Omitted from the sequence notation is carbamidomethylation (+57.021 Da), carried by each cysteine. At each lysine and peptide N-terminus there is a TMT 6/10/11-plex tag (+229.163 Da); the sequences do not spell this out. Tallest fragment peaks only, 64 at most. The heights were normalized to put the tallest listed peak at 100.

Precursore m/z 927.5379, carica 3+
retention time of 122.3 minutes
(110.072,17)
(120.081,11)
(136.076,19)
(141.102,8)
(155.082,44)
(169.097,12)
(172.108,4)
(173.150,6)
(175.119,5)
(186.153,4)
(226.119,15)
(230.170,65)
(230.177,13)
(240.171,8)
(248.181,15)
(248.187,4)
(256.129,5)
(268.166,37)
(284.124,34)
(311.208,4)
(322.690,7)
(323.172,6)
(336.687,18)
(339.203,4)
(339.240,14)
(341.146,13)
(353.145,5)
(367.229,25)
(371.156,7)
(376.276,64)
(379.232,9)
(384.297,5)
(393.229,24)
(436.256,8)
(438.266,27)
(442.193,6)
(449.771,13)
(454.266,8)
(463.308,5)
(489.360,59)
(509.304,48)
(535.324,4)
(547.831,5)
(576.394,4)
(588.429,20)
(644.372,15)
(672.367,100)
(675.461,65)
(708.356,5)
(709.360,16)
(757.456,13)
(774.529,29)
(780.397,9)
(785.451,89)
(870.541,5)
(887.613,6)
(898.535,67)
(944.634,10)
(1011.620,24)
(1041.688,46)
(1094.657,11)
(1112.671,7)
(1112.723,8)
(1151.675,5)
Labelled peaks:
  110.072 imm. H
  136.076 imm. Y
  141.102 int(PA-CO)
  155.082 int(GP)
  169.097 int(PA)
  226.119 int(GPA)
  230.170 intact tag
  256.129 int(TGP)
  268.166 int(PGL)
  284.124 int(PAD)
  336.687 b4++
  339.203 int(APGL)
  341.146 int(GPAD)
  367.229 b1+
  371.156 int(PADS)
  376.276 y1+
  393.229 b5++
  438.266 b2+
  449.771 b6++
  454.266 int(PGLVS)
  489.360 y2+
  509.304 b3+
  547.831 b8-H2O++
  588.429 y3+
  644.372 a4+
  672.367 b4+
  675.461 y4+
  757.456 a5+
  774.529 y5+
  785.451 b5+
  870.541 a6+
  887.613 y6+
  898.535 b6+
  944.634 y7+
  1011.620 b7+
  1041.688 y8+
  1094.657 b8-H2O+
  1112.671 b8+
  1112.723 y9+
  1151.675 b9-H2O+
ID: HAAYILLTGPADSEAPGLVSVIK - very high, 99%
Precursor error: +1.0 ppm; Intensity explained: 86%; Bond coverage: 17 of 22; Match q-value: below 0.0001; Source protein: Protein FAM234A (FAM234A, Q9H0X4); Position in protein: 491-513; Organism: Homo sapiens; Neutral mass: 2779.592 Da

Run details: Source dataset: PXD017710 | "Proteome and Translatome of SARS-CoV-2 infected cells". The sample was obtained from Homo sapiens. Sample conditions: run type: fraction series; material: cells; fraction: 6. The protease used was trypsin. Spectra were acquired by HCD fragmentation; the instrument was Q Exactive HF.